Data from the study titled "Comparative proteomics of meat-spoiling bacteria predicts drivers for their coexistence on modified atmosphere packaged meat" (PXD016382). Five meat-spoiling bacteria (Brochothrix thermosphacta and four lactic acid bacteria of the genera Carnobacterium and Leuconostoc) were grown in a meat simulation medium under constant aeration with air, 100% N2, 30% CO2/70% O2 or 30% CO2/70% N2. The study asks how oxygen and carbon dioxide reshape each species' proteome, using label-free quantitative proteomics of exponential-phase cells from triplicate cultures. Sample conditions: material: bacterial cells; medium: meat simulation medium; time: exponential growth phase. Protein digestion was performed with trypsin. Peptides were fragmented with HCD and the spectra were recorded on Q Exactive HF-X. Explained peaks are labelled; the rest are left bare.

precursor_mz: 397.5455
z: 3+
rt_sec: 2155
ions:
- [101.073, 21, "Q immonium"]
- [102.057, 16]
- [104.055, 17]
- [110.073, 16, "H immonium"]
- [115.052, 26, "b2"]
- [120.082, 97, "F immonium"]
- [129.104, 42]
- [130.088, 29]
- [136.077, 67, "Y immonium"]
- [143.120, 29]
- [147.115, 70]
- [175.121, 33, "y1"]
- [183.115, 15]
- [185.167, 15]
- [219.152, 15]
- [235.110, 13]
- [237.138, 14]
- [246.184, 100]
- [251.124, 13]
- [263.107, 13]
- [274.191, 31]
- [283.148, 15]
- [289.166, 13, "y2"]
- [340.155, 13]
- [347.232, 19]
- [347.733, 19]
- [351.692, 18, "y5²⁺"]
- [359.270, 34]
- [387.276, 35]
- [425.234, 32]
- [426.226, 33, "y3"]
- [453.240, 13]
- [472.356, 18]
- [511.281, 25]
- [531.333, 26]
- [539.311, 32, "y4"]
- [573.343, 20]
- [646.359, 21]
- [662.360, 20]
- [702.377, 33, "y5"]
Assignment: GGQVFYLHNR - 99%
Elemental formula: C54H79N17O14
Precursor error: +12.9 ppm
Matched intensity: 34%
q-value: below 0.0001
Precursor neutral mass: 1189.615 Da
Residues the ladder does not order: Q3-F5